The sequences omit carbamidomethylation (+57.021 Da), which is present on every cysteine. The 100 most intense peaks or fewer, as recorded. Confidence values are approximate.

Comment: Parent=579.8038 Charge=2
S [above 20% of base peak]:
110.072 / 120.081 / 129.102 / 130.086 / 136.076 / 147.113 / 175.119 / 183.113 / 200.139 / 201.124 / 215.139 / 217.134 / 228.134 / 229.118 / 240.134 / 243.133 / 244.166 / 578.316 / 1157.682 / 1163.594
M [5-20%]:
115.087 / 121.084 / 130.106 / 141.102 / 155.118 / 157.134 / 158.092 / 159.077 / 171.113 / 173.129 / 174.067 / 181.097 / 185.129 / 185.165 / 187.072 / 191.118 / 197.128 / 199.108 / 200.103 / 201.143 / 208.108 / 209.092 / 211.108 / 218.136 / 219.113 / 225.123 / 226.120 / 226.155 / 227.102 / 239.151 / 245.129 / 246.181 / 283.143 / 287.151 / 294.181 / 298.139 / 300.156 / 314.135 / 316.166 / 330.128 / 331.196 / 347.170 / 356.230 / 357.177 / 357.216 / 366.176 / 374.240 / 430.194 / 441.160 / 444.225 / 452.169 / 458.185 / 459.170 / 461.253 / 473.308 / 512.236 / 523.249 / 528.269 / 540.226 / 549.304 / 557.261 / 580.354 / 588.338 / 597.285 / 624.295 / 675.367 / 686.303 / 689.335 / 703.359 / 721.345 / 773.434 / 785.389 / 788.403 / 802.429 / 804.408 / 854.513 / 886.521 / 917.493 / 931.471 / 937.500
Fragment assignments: y1 +K 147.113, y2 +V 246.181, y3 +Q 374.240, y4 +V 473.308, y5 +D 588.338, y6 +D 703.359, y7 +V 802.429, y8 +E 931.471, b2 +NL 228.134, b3 +E 357.177, b6 +VDD 686.303, y1-H2O 129.102, y1-NH3 130.086, y3-H2O 356.230, y3-NH3 357.216, b2-NH3 211.108, a2 200.139, int. VDD 330.128, int. DDVQ 458.185, int. EVDD 459.170, y1-H2O iso1 130.106, a2 iso1 201.143
Rank 1: NLEVDDVQVK
Certainty: 0.99
Modified residues: none; Formula: C49H83N13O19; Precursor error: +0.2 ppm; Explained intensity: 30%; Backbone bonds with an ion: 8 of 9; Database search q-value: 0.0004; Observed mass: 1157.593 Da; Residues whose order the peaks leave open: N1-L2

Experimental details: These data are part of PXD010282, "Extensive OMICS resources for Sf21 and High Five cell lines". Organisms in this study: Spodoptera frugiperda and Trichoplusia ni. Experimental condition: strain: Sf21; material: cells; extract: tryptic peptides, high pH reversed-phase prefractionated; method: MaxQuant Andromeda peak list, HCD FTMS. Digest: trypsin. Fragment m/z values are singly charged equivalents where a charge could be assigned, and as recorded otherwise.